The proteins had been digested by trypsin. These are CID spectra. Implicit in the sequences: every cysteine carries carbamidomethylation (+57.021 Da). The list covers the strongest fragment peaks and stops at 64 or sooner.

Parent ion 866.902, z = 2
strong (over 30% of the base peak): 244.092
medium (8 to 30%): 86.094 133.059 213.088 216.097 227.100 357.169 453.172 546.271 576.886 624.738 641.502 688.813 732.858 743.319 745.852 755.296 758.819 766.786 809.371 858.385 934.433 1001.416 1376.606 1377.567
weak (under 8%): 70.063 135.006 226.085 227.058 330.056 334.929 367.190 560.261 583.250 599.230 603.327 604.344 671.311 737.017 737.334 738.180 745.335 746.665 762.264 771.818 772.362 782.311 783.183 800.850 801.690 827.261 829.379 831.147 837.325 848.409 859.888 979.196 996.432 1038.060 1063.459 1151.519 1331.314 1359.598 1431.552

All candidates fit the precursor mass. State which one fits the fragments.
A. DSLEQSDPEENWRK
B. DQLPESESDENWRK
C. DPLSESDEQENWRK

Best fit: B
Series b and y, matched ions: 3 for A, 9 for B and 4 for C.

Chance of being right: 90%
Fragment ions: 603.327 (y4); 934.433 (y7); 1063.459 (y8); 1376.606 (y11); 688.813 (y11^2); 745.335 (y12^2); 809.371 (y13^2); 244.092 (b2); 1001.416 (b9); 829.379 (y6-H2O); 1359.598 (y11-NH3); 800.850 (y13-NH3^2); 226.085 (b2-H2O); 782.311 (b7-NH3); 216.097 (a2); 858.385 (parent-NH3^2); 227.100 (internal PE); 70.063 (P immonium); 86.094 (L/I immonium)